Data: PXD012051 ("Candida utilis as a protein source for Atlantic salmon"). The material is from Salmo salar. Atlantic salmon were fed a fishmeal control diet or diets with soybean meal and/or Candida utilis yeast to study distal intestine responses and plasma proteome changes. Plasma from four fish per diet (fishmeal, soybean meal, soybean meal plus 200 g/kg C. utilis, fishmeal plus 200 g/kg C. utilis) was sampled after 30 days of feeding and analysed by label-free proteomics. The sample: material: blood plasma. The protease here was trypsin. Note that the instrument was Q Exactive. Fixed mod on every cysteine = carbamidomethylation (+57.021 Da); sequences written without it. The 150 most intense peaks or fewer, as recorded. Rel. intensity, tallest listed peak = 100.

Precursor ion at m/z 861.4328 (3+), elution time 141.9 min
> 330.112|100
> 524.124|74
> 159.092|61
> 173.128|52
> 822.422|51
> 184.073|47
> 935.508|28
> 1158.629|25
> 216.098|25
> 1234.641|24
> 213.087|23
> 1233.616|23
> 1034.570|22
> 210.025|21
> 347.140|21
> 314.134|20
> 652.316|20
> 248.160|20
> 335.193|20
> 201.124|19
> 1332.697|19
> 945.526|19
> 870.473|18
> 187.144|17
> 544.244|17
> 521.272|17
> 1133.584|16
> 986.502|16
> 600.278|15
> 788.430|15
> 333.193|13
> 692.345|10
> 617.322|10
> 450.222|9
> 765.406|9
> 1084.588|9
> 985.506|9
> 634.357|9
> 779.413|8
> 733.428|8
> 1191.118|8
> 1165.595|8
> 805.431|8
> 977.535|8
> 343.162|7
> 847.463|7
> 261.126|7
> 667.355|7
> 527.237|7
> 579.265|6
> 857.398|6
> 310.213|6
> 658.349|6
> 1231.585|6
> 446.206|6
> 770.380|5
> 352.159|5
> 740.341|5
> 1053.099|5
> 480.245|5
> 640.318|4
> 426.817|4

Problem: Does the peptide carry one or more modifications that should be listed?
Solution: No.

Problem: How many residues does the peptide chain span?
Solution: 23 amino acid residues.

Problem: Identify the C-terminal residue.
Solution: K = lysine.

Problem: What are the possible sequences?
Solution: TNMVLQDSITQWMVLGISTSETK - almost certain, 98%

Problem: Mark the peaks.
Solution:
mz,ion
248.160,y2
652.316,y6
765.406,y7
822.422,y8
935.508,y9
1034.570,y10
1165.595,y11
216.098,b2
347.140,b3
446.206,b4
1231.585,b11
667.355,y12-H2O^2
330.112,b3-NH3
159.092,imm. W

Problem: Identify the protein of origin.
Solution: Complement C3 (LOC106569365, A0A1S3LZ12), residues 782 to 804.

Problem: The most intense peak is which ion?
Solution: The ion b3-NH3 accounts for m/z 330.112: the first 3 residues (TNM), charge 1+ after loss of ammonia.

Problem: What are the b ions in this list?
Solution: b2, b3, b4 and b11.

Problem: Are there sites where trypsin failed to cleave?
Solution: Zero missed sites.